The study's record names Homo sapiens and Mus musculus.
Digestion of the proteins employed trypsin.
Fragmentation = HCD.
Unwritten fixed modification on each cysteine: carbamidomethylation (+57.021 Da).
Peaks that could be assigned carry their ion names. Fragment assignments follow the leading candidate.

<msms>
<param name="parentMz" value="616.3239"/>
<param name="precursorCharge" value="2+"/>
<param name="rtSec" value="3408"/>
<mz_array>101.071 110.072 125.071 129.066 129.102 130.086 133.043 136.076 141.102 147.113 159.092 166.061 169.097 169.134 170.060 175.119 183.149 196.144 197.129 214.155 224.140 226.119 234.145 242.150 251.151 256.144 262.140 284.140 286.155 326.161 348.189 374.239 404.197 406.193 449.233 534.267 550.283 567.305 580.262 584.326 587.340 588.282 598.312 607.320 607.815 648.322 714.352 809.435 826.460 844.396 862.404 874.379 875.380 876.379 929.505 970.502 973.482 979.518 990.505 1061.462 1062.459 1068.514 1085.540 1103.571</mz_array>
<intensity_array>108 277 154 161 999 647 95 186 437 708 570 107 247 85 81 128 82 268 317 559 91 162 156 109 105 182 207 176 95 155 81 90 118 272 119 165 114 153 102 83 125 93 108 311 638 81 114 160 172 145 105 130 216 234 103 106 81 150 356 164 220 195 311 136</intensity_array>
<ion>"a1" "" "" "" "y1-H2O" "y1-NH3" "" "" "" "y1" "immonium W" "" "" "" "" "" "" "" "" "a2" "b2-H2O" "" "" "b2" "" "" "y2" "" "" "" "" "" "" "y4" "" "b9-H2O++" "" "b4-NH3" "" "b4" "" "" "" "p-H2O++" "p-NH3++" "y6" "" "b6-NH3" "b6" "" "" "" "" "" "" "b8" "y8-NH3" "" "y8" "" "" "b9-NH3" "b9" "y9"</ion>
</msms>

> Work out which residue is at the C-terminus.
K (lysine).

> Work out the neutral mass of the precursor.
1230.633 Da, the result of (m/z minus 1.00728) times 2.

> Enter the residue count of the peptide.
Peptide length = 10 residues.

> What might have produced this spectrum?
QIWRIEGSDK
Match probability: 99%
Next best: none close

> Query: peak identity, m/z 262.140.
mz=262.140; ion=y2; description=the last 2 residues (DK), charge 1+

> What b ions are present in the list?
b2, b4, b6, b8 and b9.